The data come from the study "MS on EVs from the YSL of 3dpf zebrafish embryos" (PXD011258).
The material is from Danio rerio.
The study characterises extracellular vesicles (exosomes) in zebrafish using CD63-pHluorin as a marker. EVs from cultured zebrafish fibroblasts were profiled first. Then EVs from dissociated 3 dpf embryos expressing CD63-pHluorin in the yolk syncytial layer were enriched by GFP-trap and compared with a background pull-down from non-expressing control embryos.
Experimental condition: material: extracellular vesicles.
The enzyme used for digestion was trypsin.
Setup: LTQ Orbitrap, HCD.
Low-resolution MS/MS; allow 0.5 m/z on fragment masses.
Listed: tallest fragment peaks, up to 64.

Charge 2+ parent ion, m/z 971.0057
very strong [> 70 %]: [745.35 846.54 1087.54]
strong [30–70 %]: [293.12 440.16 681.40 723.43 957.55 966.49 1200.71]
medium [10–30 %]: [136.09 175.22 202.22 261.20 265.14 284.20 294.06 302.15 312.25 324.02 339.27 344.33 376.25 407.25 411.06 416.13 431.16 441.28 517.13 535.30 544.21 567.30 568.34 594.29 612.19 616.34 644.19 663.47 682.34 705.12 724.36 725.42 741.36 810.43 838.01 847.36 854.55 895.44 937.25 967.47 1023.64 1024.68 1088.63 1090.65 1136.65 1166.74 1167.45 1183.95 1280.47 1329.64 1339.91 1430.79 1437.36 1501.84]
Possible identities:
  YEFATEILQTPIQLM[Oxidation]K, probability 0.50
  YEFATEILQTPLQLM[Oxidation]K, probability 0.50
The sequence fits with Ile and with Leu.
Peak assignments, taking the likeliest candidate: 407.25 is y(3), 535.30 is y(4), 745.35 is y(6), 846.54 is y(7), 1087.54 is y(9), 1200.71 is y(10), 1329.64 is y(11), 1430.79 is y(12), 1501.84 is y(13), 293.12 is b(2), 440.16 is b(3), 612.19 is b(5), 741.36 is b(6), 957.55 is y(8)-NH3, 594.29 is b(5)-H2O, 723.43 is b(6)-H2O, 265.14 is a(2), 441.28 is b(3) isotope, 724.36 is b(6)-H2O isotope, 847.36 is y(7) isotope, 1088.63 is y(9) isotope